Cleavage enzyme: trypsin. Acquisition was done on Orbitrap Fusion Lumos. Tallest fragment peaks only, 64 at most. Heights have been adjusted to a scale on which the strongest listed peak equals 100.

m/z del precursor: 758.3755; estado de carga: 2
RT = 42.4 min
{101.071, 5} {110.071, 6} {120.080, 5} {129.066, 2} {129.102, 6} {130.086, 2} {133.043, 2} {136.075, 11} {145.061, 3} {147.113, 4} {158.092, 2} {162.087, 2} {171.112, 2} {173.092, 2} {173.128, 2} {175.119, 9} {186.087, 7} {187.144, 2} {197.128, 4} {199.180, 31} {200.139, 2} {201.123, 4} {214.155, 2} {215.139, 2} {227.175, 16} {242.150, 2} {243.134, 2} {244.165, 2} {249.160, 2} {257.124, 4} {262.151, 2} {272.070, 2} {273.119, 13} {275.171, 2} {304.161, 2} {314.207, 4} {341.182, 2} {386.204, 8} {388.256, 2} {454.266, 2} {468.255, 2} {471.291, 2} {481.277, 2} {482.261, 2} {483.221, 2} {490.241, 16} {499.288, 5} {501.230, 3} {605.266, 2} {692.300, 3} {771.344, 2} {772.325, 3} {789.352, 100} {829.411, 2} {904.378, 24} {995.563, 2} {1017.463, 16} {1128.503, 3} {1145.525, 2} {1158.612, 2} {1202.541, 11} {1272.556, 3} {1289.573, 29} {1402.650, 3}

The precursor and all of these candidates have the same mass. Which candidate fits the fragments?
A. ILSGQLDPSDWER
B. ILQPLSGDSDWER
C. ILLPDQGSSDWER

ILSGQLDPSDWER, choice A.

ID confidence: almost certain
Annotation:
- 101.071: Imm-Q
- 145.061: int. SG
- 158.092: y1-NH3
- 173.128: int. LS-CO
- 175.119: y1
- 186.087: int. GQ
- 199.180: a2
- 201.123: int. LS
- 214.155: int. QL-CO
- 227.175: b2
- 242.150: int. QL
- 273.119: int. SGQ
- 304.161: y2
- 314.207: b3
- 386.204: int. LSGQ
- 471.291: a5
- 481.277: b5-H2O
- 482.261: b5-NH3
- 490.241: y3
- 499.288: b5
- 605.266: y4
- 692.300: y5
- 771.344: y6-H2O
- 772.325: y6-NH3
- 789.352: y6
- 904.378: y7
- 1017.463: y8
- 1128.503: y9-NH3
- 1145.525: y9
- 1202.541: y10
- 1272.556: y11-NH3
- 1289.573: y11
- 1402.650: y12